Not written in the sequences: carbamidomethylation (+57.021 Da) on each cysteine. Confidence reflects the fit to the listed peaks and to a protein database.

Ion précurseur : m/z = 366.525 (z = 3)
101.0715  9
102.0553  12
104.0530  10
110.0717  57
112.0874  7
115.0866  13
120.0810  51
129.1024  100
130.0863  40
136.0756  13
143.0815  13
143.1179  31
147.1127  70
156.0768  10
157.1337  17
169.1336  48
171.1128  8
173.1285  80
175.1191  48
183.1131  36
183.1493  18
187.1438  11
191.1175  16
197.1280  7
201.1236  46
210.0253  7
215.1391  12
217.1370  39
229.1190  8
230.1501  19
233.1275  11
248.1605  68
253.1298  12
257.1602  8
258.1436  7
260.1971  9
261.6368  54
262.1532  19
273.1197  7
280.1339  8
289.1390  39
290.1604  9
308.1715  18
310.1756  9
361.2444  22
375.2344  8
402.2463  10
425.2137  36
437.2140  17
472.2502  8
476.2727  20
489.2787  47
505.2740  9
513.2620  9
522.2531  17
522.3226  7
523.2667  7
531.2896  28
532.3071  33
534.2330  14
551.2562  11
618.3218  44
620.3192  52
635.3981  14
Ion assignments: 102.0553 (imm(E)), 110.0717 (imm(H)), 129.1024 (y1-18), 130.0863 (y1-17), 143.1179 (a2), 147.1127 (y1), 171.1128 (b2), 230.1501 (y2-18), 248.1605 (y2), 290.1604 (b3-18), 308.1715 (b3), 361.2444 (y3), 437.2140 (b4), 476.2727 (y4), 534.2330 (b5-17), 551.2562 (b5)
Candidate sequences:
  GLHENADITK (prob. 99%)
PTMs: none
Chemical formula: C46H76N14O17
Monoisotopic mass: 1096.5513 Da
Bond coverage: 8 of 9
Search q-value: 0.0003
Peptide ends: one end was not made by the enzyme
Order taken from the database: G1-L2

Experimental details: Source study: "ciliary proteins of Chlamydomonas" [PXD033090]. The sample analysed here came from Chlamydomonas reinhardtii. Sample details: strain: 21gr (CC-1690, mt+); genotype: wild type; material: cilia. The peptides come from proteins digested with trypsin. Fragment spectra were generated by HCD and measured on Q Exactive HF.